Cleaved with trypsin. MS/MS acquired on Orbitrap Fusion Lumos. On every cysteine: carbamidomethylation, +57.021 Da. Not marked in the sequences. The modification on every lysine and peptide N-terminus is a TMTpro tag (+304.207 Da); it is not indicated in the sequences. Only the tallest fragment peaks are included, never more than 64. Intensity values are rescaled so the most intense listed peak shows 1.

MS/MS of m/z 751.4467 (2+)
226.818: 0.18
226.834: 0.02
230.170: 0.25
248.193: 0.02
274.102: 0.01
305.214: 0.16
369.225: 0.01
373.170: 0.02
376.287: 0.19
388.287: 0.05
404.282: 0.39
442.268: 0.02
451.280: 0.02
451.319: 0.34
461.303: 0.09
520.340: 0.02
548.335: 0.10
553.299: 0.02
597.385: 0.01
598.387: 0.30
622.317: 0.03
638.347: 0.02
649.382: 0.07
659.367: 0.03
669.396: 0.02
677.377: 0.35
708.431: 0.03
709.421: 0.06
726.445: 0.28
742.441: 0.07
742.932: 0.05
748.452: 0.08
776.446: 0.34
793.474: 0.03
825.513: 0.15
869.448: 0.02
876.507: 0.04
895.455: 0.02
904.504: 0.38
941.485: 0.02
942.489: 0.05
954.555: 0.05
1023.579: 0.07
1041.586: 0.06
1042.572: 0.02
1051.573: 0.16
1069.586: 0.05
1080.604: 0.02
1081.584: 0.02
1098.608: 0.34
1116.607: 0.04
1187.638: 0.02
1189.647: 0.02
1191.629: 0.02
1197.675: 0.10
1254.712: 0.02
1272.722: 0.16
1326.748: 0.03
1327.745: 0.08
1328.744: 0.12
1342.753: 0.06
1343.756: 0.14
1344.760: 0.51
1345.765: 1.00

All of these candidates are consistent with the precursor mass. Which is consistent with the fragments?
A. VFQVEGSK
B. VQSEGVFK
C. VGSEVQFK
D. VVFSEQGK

Best fit: C

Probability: 0.99
Peak identities: 274.102 is internal GSE, 305.214 is tag ion, 373.170 is internal GSEV, 376.287 is a1+, 404.282 is b1+, 451.319 is y1+, 461.303 is b2+, 520.340 is a3+, 548.335 is b3+, 598.387 is y2+, 649.382 is a4+, 659.367 is b4-H2O+, 677.377 is b4+, 708.431 is y3-H2O+, 709.421 is y3-NH3+, 726.445 is y3+, 742.441 is prec-H2O++, 742.932 is prec-NH3++, 748.452 is a5+, 776.446 is b5+, 825.513 is y4+, 876.507 is a6+, 904.504 is b6+, 954.555 is y5+, 1023.579 is y6-H2O+, 1041.586 is y6+, 1051.573 is b7+, 1080.604 is y7-H2O+, 1081.584 is y7-NH3+, 1098.608 is y7+